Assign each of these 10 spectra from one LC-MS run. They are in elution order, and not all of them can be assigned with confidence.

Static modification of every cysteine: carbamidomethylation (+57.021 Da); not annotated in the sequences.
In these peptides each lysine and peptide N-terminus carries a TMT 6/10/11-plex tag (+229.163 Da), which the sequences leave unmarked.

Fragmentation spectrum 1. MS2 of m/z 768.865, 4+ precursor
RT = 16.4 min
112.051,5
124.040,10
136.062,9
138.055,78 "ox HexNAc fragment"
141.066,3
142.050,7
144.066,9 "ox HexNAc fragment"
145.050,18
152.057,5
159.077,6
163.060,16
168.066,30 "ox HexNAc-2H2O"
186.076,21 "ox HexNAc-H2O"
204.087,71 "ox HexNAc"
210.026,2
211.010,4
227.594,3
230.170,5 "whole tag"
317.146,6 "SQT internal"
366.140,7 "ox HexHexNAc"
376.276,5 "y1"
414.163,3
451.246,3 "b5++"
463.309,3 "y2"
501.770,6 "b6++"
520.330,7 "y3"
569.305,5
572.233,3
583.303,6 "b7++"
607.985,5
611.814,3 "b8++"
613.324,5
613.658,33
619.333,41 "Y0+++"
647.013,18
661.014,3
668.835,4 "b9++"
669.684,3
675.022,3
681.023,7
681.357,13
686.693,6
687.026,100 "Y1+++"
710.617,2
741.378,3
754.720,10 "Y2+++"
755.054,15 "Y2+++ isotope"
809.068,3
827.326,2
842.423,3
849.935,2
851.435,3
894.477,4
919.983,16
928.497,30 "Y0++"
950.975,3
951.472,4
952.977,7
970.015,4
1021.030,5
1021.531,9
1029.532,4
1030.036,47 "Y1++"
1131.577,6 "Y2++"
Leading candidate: RYHSQTYGNGSK with an N-glycan of about 1216 Da, composition not settled
ID confidence: probable, 90%

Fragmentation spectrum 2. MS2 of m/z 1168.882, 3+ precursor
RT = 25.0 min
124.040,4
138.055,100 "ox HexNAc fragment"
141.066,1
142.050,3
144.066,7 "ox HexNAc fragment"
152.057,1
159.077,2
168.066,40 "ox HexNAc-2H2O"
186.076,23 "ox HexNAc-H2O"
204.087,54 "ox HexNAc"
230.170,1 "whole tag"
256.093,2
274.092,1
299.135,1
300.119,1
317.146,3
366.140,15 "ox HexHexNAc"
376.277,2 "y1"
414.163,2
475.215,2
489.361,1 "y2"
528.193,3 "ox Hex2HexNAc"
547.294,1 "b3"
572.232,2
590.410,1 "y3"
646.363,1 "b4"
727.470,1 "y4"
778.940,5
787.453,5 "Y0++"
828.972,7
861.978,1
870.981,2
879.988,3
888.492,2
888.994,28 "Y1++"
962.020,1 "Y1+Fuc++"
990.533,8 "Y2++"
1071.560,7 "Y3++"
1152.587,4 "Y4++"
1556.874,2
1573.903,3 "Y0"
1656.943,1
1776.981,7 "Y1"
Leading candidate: STEVSNHTLK with an N-glycan of about 1931 Da, composition not settled
ID confidence: probable, 90%

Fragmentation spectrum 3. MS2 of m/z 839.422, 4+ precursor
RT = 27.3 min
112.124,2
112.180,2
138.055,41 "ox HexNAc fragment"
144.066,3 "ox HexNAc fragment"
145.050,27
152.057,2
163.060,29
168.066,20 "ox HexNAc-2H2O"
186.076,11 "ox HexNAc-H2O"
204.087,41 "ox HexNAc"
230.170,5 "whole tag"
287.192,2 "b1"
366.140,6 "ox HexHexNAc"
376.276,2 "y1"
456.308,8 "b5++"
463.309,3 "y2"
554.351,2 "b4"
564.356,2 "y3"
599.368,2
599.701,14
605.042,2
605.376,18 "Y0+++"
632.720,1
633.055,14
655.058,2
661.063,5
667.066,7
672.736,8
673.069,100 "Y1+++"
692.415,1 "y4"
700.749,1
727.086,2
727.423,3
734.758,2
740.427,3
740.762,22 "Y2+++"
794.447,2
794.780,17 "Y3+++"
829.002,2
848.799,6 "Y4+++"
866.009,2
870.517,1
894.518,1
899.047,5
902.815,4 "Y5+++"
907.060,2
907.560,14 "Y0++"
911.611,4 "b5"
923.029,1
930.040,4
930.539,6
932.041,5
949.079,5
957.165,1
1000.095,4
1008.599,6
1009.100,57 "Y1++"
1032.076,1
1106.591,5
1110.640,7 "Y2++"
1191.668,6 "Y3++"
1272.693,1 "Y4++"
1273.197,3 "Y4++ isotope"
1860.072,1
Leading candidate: GPGIKPNQTSK with an N-glycan of about 1541 Da, composition not settled
ID confidence: probable, 90%

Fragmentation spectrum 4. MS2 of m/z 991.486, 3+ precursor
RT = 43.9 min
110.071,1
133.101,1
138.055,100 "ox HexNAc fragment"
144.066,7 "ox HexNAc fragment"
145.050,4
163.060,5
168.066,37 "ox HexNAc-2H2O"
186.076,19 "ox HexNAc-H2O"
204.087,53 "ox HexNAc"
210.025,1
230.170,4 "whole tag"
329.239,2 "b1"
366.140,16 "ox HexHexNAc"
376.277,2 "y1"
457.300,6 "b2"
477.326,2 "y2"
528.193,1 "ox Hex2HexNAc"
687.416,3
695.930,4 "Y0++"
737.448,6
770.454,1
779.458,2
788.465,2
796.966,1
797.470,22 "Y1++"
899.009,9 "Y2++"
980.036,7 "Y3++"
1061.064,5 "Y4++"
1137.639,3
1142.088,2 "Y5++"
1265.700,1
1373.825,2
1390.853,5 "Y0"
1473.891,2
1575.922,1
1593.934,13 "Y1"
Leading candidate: VQPFNVTK plus an N-glycan near 1582 Da; its composition is open
ID confidence: probable, 90%

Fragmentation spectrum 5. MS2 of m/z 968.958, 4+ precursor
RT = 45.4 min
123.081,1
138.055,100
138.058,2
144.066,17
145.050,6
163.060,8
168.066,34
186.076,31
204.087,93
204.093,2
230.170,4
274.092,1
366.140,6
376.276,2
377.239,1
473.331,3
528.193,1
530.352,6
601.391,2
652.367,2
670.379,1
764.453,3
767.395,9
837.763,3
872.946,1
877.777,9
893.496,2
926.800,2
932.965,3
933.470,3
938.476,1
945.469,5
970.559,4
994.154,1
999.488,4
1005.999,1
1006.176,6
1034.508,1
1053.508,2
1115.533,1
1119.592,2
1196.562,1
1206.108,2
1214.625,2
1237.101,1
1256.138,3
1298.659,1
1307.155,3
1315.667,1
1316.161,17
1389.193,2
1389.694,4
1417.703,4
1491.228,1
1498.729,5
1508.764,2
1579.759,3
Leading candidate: unassigned

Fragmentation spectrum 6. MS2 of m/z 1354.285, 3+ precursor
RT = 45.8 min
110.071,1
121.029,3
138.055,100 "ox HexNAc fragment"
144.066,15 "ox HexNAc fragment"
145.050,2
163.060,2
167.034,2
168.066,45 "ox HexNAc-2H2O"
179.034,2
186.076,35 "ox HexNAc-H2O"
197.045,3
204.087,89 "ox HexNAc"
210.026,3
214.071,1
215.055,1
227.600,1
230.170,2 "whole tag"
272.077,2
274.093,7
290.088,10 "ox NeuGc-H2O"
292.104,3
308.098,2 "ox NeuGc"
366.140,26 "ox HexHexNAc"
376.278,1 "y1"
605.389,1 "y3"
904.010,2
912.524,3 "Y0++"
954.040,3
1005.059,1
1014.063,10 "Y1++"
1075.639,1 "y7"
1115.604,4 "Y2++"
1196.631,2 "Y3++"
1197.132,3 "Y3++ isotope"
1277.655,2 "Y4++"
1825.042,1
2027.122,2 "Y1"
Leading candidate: YLNETQQLTQK, glycosylated (about 2237 Da of glycan, composition uncertain)
ID confidence: probable, 90%

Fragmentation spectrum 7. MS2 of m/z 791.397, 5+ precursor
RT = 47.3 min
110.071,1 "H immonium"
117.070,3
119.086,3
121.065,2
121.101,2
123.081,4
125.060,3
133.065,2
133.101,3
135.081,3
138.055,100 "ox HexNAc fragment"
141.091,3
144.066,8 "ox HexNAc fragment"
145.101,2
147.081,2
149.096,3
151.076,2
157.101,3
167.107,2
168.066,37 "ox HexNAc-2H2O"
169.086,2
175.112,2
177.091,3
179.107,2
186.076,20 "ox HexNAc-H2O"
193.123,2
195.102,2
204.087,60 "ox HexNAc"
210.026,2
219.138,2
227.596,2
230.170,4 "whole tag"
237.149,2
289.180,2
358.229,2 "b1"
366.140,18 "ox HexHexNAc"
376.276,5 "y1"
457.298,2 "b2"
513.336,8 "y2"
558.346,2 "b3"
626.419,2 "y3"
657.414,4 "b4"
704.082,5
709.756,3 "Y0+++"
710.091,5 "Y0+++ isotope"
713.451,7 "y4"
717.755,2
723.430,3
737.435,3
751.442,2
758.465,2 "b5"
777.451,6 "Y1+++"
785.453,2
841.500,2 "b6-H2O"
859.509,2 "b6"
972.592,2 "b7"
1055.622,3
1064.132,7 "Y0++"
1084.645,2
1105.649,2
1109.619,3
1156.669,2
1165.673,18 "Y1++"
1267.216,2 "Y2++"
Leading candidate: QVTVTTLNTNISIHK, glycosylated (about 1826 Da of glycan, composition uncertain)
ID confidence: probable, 90%

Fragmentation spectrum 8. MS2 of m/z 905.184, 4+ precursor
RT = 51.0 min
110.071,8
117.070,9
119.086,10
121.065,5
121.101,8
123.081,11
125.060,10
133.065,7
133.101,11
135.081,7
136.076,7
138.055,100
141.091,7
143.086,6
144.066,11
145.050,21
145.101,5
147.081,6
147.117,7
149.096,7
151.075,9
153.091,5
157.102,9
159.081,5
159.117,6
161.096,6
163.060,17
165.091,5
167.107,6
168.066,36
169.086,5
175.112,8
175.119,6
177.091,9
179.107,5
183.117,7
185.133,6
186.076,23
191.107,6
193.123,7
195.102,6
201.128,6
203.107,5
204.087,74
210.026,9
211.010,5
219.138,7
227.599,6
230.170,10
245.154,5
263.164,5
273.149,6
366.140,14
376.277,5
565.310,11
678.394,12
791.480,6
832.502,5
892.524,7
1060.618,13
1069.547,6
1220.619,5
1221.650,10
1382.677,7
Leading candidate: unidentified

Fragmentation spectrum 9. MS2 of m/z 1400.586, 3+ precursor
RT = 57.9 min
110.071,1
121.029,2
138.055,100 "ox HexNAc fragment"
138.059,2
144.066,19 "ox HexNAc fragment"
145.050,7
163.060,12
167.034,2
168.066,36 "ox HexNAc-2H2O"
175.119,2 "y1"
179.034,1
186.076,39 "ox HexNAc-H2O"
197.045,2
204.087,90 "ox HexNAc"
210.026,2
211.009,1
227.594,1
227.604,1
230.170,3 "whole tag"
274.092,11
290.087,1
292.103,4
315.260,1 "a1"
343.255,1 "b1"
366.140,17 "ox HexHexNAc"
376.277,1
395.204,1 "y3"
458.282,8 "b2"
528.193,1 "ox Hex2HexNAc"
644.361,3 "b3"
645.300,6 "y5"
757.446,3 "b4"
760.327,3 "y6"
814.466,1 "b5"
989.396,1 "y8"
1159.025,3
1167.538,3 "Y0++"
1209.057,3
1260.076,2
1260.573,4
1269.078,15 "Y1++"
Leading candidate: LDWLGNCSGLNDDSYGYR plus an N-glycan near 1865 Da; its composition is open, taking the precursor as the M+1 isotope peak
ID confidence: probable, 90%

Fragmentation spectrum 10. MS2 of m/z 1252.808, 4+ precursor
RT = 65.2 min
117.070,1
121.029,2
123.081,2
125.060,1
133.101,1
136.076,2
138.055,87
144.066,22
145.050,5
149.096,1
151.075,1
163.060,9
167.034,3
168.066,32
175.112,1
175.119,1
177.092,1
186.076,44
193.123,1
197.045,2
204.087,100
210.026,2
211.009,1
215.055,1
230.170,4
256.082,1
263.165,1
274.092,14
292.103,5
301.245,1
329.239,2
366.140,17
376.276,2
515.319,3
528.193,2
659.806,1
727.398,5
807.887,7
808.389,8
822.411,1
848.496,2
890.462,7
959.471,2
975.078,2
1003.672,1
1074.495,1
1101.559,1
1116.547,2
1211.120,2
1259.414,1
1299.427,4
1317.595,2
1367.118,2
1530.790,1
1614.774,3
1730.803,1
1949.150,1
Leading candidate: not identified

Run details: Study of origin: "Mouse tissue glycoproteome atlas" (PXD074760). Species sampled: Mus musculus. Conditions of this sample: strain: C57BL/6N; material: small intestine; extract: glycopeptide enriched (ZIC-HILIC); sex: 5 male and 5 female mice plus pooled reference in one TMT set. Proteins were subjected to digestion with trypsin. The mass spectrometer used was Orbitrap Exploris 240, with HCD as the fragmentation method.